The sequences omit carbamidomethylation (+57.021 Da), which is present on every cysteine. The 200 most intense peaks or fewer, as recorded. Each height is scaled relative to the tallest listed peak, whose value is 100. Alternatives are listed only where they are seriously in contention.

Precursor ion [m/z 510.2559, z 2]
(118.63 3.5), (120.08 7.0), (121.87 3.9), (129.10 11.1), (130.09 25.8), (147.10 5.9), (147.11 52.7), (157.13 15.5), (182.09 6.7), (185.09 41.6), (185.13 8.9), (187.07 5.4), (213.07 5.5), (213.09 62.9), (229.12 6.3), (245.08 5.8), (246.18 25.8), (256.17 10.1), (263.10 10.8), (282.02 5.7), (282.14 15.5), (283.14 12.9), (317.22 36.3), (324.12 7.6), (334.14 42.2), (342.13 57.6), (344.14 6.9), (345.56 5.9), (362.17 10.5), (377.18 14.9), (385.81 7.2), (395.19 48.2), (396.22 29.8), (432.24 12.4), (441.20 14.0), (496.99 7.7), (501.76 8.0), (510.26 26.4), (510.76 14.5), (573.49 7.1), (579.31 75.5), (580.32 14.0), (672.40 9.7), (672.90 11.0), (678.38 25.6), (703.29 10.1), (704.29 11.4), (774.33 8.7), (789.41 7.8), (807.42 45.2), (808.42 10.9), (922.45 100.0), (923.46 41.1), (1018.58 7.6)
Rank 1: PDEVFDAVK (confidence 99%)
Modifications: none
Formula: C46H70N10O16
Calculated mass: 1018.4971 Da
Precursor error: +0.1 ppm
Share of listed intensity explained: 76%
Residues whose order the peaks leave open: none
Peak assignments: 120.08 imm F | 129.10 y1-H2O | 130.09 y1-NH3 | 147.11 y1 | 185.09 a2 | 187.07 internal DA | 213.09 b2 | 229.12 internal EV | 245.08 internal DE | 246.18 y2 | 263.10 internal FD | 317.22 y3 | 324.12 b3-H2O | 334.14 internal FDA | 342.13 b3 | 344.14 internal DEV | 362.17 internal VFD | 432.24 y4 | 441.20 b4 | 510.26 prec++ | 510.76 prec++ isotope | 579.31 y5 | 580.32 y5 isotope | 678.38 y6 | 703.29 b6 | 774.33 b7 | 789.41 y7-H2O | 807.42 y7 | 808.42 y7 isotope | 922.45 y8 | 923.46 y8 isotope

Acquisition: Organism: Homo sapiens. Acquired with HCD fragmentation.